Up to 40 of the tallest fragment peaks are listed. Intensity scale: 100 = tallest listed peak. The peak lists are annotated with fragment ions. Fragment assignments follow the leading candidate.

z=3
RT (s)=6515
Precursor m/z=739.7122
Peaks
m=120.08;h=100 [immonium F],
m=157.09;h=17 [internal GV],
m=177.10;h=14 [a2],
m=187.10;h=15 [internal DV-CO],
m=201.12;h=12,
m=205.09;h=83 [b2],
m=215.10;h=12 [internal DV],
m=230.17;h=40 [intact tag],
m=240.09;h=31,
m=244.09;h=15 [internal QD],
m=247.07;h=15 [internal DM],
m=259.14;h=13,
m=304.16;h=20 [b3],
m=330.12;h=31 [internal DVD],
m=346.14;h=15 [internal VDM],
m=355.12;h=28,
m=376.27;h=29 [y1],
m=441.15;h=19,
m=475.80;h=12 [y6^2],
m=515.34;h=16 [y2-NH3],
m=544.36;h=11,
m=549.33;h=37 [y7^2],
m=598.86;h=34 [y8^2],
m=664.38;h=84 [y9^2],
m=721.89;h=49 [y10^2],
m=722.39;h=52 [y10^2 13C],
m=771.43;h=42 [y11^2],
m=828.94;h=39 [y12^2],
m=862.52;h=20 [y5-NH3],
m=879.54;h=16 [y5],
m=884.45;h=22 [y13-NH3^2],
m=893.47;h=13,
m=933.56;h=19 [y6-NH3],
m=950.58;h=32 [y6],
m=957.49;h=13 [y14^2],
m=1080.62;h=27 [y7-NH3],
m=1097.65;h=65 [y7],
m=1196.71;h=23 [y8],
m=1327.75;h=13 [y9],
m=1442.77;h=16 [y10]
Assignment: FGVEQDVDMVFASFIRK[TMT6plex] (confidence 99%)
PTMs: a TMT 6/10/11-plex tag on K17; Formula: C99[13C]4H158N23[15N]O28S; Calculated monoisotopic mass: 2216.1503 Da; Explained intensity: 89%; Bonds covered: 11 of 16; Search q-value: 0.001; Source protein: Pyruvate kinase PKM (Pkm, P52480); Residues the ladder does not order: F1-G2, E4-Q5, S13-R16

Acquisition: The sample was obtained from Mus musculus. Recorded for this sample: run type: fraction series; material: striatum; mixed conditions: vehicle + L-dopa and sitagliptin + L-dopa; fraction: fraction 11. The sample was digested using trypsin. The peptide ions were fragmented by HCD; the mass spectrometer was Orbitrap Exploris 240.